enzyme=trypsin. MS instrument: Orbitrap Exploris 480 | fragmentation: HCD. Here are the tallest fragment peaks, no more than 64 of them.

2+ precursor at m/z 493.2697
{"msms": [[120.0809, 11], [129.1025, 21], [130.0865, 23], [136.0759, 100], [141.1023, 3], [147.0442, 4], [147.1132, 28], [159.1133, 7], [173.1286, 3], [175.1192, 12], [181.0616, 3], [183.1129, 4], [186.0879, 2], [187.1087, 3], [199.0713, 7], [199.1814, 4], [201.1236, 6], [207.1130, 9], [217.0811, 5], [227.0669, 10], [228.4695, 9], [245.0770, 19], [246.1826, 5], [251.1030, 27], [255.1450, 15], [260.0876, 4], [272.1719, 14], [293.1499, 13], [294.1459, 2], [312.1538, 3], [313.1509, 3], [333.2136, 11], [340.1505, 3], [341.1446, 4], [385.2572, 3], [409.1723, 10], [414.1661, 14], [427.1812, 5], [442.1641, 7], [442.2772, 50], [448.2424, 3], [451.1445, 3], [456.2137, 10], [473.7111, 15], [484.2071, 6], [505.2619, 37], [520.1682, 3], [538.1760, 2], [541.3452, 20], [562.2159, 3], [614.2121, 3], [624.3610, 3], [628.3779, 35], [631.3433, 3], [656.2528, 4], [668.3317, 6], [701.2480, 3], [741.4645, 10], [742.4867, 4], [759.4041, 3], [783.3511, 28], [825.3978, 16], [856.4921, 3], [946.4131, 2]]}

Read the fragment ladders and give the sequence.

The neutral mass of the precursor (m/z 493.2697, 2+) is 984.525 Da.

y ions read from the C-terminal end; the starting point is water plus a proton (19.018):
y1 175.1192: +156.1014 = R
y2 272.1719: +97.0527 = P
y3 385.2572: +113.0853 = L/I
y4 442.2772: +57.0200 = G
y5 541.3452: +99.0680 = V
y6 628.3779: +87.0327 = S
y7 741.4645: +113.0866 = L/I
y8 856.4921: +115.0276 = D
Remainder from the last y ion to MH+: 129.04 = E

Result: EDLSVGLPR, 984.524 Da (calculated). Note that the steps do not separate L from I.

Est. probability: 99%
Fragment assignments: y(4) (442.2772), y(6) (628.3779), y(5) (541.3452), b(2) (245.0770), y(2)-NH3 (255.1450), y(2) (272.1719), y(1) (175.1192), y(7) (741.4645), b(2)-H2O (227.0669), b(4)-H2O (427.1812), a(2) (217.0811), y(3) (385.2572), b(3)-H2O (340.1505), y(8) (856.4921)